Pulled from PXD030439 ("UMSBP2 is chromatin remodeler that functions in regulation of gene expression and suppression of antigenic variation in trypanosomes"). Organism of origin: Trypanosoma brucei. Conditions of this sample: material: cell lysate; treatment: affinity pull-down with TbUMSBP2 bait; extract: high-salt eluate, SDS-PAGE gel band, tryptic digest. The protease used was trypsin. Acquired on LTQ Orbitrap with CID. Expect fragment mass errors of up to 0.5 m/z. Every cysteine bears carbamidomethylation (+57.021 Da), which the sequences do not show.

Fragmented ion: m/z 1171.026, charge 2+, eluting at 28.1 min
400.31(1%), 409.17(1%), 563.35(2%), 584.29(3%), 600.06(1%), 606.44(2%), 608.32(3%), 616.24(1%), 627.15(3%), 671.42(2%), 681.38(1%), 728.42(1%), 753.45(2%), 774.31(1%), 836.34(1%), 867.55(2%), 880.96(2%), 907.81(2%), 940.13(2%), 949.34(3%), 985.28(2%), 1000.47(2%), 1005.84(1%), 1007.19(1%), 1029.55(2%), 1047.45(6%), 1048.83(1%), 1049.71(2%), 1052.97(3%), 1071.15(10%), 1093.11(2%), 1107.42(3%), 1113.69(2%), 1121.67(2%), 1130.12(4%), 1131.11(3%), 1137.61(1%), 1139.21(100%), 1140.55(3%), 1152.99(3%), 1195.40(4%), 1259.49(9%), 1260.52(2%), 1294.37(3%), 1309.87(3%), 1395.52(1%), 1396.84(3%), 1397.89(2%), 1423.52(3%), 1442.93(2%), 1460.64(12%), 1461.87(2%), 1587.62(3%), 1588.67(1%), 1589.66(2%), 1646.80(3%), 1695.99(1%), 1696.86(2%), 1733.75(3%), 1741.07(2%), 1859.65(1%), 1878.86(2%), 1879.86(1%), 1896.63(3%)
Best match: AEMLYSGESNPDEKYYM(ox)GIK [high, 99%]
Formula: C102H153N23O36S2 | Calculated mass: 2340.0290 Da | Matched intensity: 23% | Cleavages seen: 9 of 19 | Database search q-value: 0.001 | Protein match: Elongation factor 2 (Tb10.70.2650, Q38BE4) | Position in protein: 351-370 | Organism: Trypanosoma brucei | Measured neutral mass: 2340.037 Da | Order taken from the database: A1-E2, M3-L4, G7-E8, S9-N10, P11-D12, K14-Y15, Y16-K20
Matched peaks: 627.15 y5 | 1047.45 y8 +EKY | 1259.49 y10 +PD | 1460.64 y12 +SN | 1646.80 y14 +GE | 1733.75 y15 +S | 1896.63 y16 +Y | 1071.15 y18^2+ +ML | 608.32 b5 | 1294.37 b12 | 1423.52 b13 +E | 1260.52 y10 isotope